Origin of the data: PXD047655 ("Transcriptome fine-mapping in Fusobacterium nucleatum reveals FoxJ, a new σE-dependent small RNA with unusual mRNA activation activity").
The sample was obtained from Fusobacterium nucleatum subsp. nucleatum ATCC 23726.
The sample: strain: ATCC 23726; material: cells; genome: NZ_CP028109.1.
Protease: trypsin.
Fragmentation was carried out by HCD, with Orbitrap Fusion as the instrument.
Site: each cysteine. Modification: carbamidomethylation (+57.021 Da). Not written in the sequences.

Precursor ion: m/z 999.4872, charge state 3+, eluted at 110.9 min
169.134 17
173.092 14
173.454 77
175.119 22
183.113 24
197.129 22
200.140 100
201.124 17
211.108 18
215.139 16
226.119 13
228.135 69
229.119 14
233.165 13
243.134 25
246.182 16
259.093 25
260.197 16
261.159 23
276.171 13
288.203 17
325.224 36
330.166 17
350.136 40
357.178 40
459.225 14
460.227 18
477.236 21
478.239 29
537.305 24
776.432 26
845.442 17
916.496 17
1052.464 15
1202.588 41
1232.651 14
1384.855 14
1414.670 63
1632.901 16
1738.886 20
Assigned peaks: [(246.182, "y2 +VK"), (537.305, "y4 +YQ"), (1202.588, "y10"), (1414.670, "y12 +PN[Deamidated]"), (1738.886, "y15 +PVK"), (228.135, "b2 +NL"), (357.178, "b3 +E"), (211.108, "b2-NH3"), (200.140, "a2"), (325.224, "internal PVK"), (350.136, "internal YGE")]
Candidates:
- NLEEFYGEYLPVKPN[Deamidated]GTFMTQYQVK, 90%
Modifications: deamidation on N15; Chemical formula: C139H202N30O42S; Bonds covered: 7 of 24; Taxon: Fusobacterium nucleatum